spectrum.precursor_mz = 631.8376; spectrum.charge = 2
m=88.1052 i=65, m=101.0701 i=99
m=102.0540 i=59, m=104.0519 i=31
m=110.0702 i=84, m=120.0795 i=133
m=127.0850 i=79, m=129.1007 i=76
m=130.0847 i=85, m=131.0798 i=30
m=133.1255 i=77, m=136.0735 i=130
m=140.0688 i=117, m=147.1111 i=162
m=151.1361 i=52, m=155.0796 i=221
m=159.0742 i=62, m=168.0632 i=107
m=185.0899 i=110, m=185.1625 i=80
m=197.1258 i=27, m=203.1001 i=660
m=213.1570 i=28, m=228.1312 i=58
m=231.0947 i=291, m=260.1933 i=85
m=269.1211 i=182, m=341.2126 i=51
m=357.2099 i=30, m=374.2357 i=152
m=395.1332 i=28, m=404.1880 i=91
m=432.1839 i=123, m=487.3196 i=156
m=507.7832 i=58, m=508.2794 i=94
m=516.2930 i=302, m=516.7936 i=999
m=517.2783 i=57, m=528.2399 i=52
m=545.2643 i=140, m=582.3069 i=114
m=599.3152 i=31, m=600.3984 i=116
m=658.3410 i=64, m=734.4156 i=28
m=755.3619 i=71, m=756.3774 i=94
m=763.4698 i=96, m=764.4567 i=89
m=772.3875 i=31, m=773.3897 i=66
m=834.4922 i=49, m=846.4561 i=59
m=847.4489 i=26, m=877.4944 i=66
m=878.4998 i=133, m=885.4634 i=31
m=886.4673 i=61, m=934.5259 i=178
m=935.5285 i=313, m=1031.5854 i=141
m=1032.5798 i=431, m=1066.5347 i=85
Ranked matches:
  TEPGNYIINIK selected as M+1 90%
Theoretical neutral mass: 1260.6714 Da
Matched intensity: 66%
Backbone bonds with an ion: 9 of 10
Protein match: Filamin-A (FLNA, P21333)
Protein positions: 2109-2119
Taxon: Homo sapiens
Order not shown by the fragments: T1-E2
Ions assigned:
* 147.1111 = y1
* 260.1933 = y2
* 374.2357 = y3
* 487.3196 = y4
* 600.3984 = y5
* 763.4698 = y6
* 877.4944 = y7
* 934.5259 = y8
* 1031.5854 = y9
* 516.2930 = y9^2+
* 231.0947 = b2
* 129.1007 = y1-18
* 130.0847 = y1-17
* 357.2099 = y3-17
* 507.7832 = y9-17^2+
* 203.1001 = a2
* 269.1211 = internal PGN
* 341.2126 = internal IIN
* 432.1839 = internal PGNY
* 545.2643 = internal PGNYI
* 102.0540 = imm E
* 136.0735 = imm Y
* 516.7936 = y9^2+ 13C
* 878.4998 = y7 13C
* 935.5285 = y8 13C
* 1032.5798 = y9 13C

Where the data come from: Origin (species): Homo sapiens. Experimental condition: strain: HCA2-hTert; material: primary fibroblasts; genotype: wild type; treatment: heavy SILAC labeling (13C6 Arg, 13C6 Lys); time: 4 days of labeling; medium: SILAC MEM with 15% dialyzed FBS; setting: confluent quiescent culture; fraction: 5. Fragmented by HCD.